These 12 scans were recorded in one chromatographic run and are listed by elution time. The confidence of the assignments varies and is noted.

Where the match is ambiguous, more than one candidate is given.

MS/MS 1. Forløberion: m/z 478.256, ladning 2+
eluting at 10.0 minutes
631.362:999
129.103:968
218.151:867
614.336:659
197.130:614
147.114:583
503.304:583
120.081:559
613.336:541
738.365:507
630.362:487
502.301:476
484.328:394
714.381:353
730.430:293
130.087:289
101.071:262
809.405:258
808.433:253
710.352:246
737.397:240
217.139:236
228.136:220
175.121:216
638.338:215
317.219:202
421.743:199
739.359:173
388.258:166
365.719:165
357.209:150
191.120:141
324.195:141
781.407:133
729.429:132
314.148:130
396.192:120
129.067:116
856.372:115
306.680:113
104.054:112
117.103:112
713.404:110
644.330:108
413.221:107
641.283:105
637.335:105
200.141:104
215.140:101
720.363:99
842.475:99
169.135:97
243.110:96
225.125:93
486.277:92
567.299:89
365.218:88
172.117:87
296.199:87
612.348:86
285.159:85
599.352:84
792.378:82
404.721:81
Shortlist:
* FASRFEAK [0.60]
Measured neutral mass: 954.497 Da
Identified fragments:
m/z 129.10: y1-H2O
m/z 218.15: y2
m/z 147.11: y1
m/z 120.08: immonium F
m/z 738.37: b6
m/z 130.09: y1-NH3
m/z 809.41: b7
m/z 808.43: y7
m/z 737.40: y6
m/z 191.12: a2
m/z 781.41: a7
m/z 200.14: y2-H2O
m/z 792.38: b7-NH3
m/z 404.72: y7^2+

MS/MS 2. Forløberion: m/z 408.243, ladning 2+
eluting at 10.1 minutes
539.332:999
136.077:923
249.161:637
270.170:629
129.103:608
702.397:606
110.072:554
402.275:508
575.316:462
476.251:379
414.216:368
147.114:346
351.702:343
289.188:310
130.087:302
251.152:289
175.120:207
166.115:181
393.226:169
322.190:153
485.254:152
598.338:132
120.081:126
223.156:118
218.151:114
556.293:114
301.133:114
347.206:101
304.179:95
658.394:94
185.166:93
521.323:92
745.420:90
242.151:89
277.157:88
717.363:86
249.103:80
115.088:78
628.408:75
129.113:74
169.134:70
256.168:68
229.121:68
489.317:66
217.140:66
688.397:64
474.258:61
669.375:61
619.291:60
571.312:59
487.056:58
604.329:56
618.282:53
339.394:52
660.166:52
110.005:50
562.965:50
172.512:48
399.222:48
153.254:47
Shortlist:
* LYHLAAK [0.95]
Modified residues: none | Calculated mass: 814.4701 Da | Measured neutral mass: 814.471 Da
Identified fragments:
m/z 539.33: y5
m/z 136.08: immonium Y
m/z 249.16: a2
m/z 270.17: y5^2+
m/z 129.10: y1-H2O
m/z 702.40: y6
m/z 110.07: immonium H
m/z 402.28: y4
m/z 414.22: b3
m/z 147.11: y1
m/z 351.70: y6^2+
m/z 289.19: y3
m/z 130.09: y1-NH3
m/z 251.15: HL internal
m/z 393.23: HLAA internal
m/z 322.19: HLA internal
m/z 485.25: YHLA internal
m/z 598.34: b5
m/z 223.16: HL-CO internal
m/z 218.15: y2
m/z 301.13: YH internal
m/z 277.16: b2
m/z 256.17: LAA internal
m/z 669.38: b6

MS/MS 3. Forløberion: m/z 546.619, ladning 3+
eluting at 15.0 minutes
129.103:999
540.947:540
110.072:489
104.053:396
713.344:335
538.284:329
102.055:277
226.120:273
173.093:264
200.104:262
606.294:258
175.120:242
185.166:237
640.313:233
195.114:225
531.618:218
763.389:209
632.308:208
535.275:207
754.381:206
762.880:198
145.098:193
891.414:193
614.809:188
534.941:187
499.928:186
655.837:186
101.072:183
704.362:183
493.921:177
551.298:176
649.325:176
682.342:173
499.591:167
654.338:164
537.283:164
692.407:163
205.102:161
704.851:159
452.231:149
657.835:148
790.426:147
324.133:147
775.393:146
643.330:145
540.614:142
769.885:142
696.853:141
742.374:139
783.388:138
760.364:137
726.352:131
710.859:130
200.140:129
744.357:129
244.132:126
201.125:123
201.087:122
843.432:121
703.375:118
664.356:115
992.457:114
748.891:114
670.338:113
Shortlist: no peptide assigned
Measured neutral mass: 1636.835 Da

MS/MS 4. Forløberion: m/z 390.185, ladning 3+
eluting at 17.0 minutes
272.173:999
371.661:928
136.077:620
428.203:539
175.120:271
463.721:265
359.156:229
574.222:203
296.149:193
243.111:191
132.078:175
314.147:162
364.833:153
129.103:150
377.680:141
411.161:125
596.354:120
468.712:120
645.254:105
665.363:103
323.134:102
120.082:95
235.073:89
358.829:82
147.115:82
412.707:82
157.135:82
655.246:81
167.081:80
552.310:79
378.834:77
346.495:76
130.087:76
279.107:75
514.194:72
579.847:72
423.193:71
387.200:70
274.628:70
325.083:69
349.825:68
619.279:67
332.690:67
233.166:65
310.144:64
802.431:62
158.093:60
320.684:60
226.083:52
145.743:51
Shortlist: no peptide assigned
Measured neutral mass: 1167.533 Da

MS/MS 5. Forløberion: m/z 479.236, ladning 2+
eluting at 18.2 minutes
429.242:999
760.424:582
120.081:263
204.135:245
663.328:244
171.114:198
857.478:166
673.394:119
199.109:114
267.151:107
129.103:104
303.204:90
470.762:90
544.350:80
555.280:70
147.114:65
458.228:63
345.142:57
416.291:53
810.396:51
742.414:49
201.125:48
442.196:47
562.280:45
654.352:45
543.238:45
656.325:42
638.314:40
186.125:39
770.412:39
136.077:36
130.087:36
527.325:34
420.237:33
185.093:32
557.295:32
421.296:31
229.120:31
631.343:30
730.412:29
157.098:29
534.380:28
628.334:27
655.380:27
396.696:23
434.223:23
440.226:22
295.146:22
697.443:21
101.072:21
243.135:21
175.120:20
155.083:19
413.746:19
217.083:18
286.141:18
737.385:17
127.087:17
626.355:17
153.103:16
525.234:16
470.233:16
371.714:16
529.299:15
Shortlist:
* FFTQQMR [0.85]
Modified residues: none | Calculated mass: 956.4538 Da | Measured neutral mass: 956.457 Da
Identified fragments:
m/z 120.08: immonium F
m/z 663.33: y5
m/z 267.15: a2
m/z 810.40: y6
m/z 562.28: y4
m/z 396.70: y6-H2O^2+
m/z 434.22: y3
m/z 295.15: b2
m/z 101.07: immonium Q
m/z 175.12: y1
m/z 470.23: p-H2O^2+

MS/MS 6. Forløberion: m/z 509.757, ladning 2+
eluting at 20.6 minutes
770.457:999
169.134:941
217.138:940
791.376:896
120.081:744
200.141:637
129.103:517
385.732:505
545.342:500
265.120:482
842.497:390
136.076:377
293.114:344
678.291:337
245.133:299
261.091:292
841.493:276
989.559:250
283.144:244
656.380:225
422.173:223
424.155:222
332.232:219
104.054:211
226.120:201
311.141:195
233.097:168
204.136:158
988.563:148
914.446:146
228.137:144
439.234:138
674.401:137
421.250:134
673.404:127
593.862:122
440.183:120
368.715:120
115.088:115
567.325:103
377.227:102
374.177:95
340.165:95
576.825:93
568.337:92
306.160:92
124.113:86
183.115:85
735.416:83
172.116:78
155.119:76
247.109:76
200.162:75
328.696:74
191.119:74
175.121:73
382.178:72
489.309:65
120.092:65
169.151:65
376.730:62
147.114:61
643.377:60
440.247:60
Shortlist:
* NILNEEMR [0.45]
Measured neutral mass: 1017.499 Da
Identified fragments:
m/z 791.38: y6
m/z 200.14: a2
m/z 678.29: y5
m/z 104.05: immonium M
m/z 228.14: b2
m/z 306.16: y2
m/z 175.12: y1
Another precursor seems to contribute: IMEYFAPQGGVKGK/3 at m/z 508.94, with y1 147.11, y2 204.14, b2 245.13, y3 332.23, b3 374.18, y6 545.34, y7 673.40, y8 770.46, y9 841.49, y10 988.56

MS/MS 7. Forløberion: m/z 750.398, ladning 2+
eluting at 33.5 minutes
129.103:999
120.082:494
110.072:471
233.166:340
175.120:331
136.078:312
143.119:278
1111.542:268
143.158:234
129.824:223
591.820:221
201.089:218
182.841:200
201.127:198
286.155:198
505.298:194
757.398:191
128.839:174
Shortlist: no confident match
Measured neutral mass: 1498.781 Da

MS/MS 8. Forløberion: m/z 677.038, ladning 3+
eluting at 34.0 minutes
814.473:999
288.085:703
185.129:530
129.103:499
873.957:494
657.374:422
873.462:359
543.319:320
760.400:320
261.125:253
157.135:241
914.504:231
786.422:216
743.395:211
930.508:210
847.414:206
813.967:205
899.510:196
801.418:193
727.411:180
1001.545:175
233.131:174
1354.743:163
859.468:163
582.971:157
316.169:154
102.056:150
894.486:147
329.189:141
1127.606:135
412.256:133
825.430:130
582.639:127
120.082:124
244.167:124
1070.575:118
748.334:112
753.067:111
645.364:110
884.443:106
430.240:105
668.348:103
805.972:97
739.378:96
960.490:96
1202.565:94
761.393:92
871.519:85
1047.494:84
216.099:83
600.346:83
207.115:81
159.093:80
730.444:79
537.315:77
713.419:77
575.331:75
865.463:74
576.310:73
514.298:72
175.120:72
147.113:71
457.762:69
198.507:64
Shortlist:
* ALVPYMGGLEVLEPEGKRA [0.90]
Modified residues: none | Calculated mass: 2028.0714 Da | Measured neutral mass: 2028.092 Da
Identified fragments:
m/z 185.13: b2
m/z 873.96: y16^2+ isotope
m/z 657.37: y6
m/z 873.46: y16^2+
m/z 157.14: a2
m/z 786.42: y7
m/z 743.40: y14^2+
m/z 899.51: y8
m/z 1354.74: y13
m/z 582.97: y16^3+ isotope
m/z 102.06: immonium E
m/z 329.19: y6^2+
m/z 1127.61: y10
m/z 582.64: y16^3+
Another precursor seems to contribute: KIGFEPELLAAVDEVNKR/3 at m/z 676.72, with y1 175.12, y6 760.40, b7 801.42, y7 859.47, b8 914.50, y8 930.51, y9 1001.55

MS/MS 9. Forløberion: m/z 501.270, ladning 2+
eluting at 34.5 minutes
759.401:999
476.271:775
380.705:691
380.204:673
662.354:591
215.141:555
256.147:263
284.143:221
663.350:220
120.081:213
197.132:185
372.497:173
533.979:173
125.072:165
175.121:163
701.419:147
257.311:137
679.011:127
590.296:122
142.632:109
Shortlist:
* EIPWLMGR [0.90]
Modified residues: none | Calculated mass: 1000.5164 Da | Measured neutral mass: 1000.525 Da
Identified fragments:
m/z 759.40: y6
m/z 476.27: y4
m/z 380.20: y6^2+
m/z 662.35: y5
m/z 215.14: a2
m/z 256.15: PW-CO internal
m/z 284.14: PW internal
m/z 175.12: y1

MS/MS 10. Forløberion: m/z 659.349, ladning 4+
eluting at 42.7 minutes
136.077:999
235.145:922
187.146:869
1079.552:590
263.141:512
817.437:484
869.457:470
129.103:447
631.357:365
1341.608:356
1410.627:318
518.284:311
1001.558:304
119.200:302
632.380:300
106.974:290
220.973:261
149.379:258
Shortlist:
* VYTIGGFSSHAGQSQILAWLSHFK [0.60]
Measured neutral mass: 2633.367 Da
Identified fragments:
m/z 136.08: immonium Y
m/z 235.15: a2
m/z 1079.55: y20^2+
m/z 263.14: b2
m/z 817.44: y6
m/z 129.10: y1-H2O
m/z 631.36: y5
m/z 1001.56: y8

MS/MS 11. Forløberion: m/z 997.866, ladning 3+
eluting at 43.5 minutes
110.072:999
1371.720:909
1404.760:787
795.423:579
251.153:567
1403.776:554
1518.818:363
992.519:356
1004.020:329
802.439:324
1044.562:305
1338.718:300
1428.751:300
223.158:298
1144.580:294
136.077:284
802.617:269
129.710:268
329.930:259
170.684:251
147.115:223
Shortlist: unknown
Measured neutral mass: 2990.576 Da

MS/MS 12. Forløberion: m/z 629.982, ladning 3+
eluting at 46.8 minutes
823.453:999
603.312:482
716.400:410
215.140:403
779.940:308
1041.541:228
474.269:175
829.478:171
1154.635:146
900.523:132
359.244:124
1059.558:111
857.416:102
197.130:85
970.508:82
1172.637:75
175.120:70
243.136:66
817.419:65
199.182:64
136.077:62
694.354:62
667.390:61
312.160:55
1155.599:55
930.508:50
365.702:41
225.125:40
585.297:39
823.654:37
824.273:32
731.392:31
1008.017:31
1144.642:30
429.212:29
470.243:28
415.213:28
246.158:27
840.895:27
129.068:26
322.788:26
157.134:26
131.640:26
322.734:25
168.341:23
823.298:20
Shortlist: no reliable match
Measured neutral mass: 1886.924 Da

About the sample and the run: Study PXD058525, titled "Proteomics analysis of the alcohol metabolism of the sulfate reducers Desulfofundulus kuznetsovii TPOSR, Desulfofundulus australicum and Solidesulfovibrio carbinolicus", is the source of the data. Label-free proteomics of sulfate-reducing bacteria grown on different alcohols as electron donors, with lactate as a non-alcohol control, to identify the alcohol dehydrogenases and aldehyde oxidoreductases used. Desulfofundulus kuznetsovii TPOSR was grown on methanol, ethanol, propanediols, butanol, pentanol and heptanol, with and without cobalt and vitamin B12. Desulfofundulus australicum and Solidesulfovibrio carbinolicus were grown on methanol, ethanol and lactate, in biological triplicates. Mid-exponential cells pelleted, sonicated, reduced (DTT), urea-denatured, acrylamide-alkylated, protein aggregation capture on magnetic beads, on-bead trypsin digestion, C8 cleanup; label-free nLC-MS/MS on Orbitrap Exploris 480. Sample details: material: cells; genotype: wild type; treatment: electron donor: ethanol; dose: 20 mM; medium: sulfate basal medium with cobalt and vitamin B12; time: mid-exponential phase. The peptides come from proteins digested with trypsin. Spectra were acquired by HCD fragmentation; the instrument was Orbitrap Exploris 480.